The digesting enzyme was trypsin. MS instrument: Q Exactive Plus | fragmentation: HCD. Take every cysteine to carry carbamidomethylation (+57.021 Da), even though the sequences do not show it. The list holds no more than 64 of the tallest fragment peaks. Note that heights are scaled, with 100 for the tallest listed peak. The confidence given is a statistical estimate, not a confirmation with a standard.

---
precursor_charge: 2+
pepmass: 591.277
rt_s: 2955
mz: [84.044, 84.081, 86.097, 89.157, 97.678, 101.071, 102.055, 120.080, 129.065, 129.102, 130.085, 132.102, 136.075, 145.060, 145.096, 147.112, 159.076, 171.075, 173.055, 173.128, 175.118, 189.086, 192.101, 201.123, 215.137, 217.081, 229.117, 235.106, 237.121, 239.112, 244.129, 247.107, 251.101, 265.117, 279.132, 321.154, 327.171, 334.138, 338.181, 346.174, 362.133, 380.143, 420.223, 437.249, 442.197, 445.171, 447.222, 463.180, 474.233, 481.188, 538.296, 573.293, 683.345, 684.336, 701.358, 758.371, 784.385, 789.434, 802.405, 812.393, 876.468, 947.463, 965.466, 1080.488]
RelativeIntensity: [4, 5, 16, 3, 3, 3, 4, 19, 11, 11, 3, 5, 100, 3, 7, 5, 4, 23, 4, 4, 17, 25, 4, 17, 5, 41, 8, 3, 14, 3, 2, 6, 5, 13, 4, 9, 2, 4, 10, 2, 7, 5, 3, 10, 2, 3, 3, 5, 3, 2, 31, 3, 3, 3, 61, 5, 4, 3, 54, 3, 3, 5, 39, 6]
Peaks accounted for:
- immonium Y, 136.08
- TV-CO internal, 173.13
- y1, 175.12
- a2, 189.09
- TV internal, 201.12
- b2, 217.08
- YT-CO internal, 237.12
- YT-H2O internal, 247.11
- YT internal, 265.12
- y2-NH3, 321.15
- y2, 338.18
- b3-H2O, 362.13
- b3, 380.14
- y3-NH3, 420.22
- y3, 437.25
- b4-H2O, 463.18
- y7-H2O++, 474.23
- b4, 481.19
- y4, 538.30
- y5-H2O, 683.35
- y5-NH3, 684.34
- y5, 701.36
- y6, 802.41
- y7-H2O, 947.46
- y7, 965.47
- y8, 1080.49
Potential peptides:
1. TDYTYTVYR	0.99
PTMs: none; Elemental formula: C54H76N12O18; Calculated monoisotopic mass: 1180.5401 Da; Termini: one end was not made by the enzyme